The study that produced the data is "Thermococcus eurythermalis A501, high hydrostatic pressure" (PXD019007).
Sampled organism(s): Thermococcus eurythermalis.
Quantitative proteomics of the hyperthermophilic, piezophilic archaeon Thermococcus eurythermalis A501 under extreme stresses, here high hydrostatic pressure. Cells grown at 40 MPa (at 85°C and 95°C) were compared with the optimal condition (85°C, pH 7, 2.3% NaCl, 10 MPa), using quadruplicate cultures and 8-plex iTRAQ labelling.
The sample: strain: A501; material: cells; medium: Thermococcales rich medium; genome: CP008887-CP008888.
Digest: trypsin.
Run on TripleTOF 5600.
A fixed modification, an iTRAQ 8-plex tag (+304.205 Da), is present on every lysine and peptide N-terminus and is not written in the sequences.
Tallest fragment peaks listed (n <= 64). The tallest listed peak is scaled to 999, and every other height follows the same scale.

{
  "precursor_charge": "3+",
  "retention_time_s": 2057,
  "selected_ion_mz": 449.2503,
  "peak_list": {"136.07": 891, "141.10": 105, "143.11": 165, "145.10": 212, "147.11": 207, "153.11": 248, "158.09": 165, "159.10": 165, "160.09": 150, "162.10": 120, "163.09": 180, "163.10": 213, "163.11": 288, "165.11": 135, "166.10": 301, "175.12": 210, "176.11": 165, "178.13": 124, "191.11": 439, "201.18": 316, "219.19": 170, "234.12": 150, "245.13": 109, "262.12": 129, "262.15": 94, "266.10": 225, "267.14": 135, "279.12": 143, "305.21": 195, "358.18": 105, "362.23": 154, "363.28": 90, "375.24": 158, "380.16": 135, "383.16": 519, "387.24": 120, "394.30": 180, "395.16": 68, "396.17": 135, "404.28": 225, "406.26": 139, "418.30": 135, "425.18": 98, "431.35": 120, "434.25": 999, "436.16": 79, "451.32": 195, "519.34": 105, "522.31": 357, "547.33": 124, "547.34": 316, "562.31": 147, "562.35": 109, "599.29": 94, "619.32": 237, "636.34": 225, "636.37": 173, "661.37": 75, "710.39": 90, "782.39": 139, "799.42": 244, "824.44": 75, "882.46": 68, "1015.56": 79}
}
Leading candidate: EIYNFLSR (confidence 99%)
Formula: C55[13C]7H96N15[15N]O17
Precursor mass error: -4.0 ppm
Matched intensity: 37%
Bonds covered: 7 of 7
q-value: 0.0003
Organism: Thermococcus eurythermalis
Measured neutral mass: 1344.729 Da
Stretches of unproven order: none
Ions assigned: imm. Y 136.07; y1 175.12; y2-NH3 245.13; y2 262.15; y6(3+) 267.14; whole tag 305.21; y3 375.24; a1 406.26; b1 434.25; a2 519.34; y4 522.31; b2 547.34; y5-NH3 619.32; y5 636.34; y6-NH3 782.39; y6 799.42; b4 824.44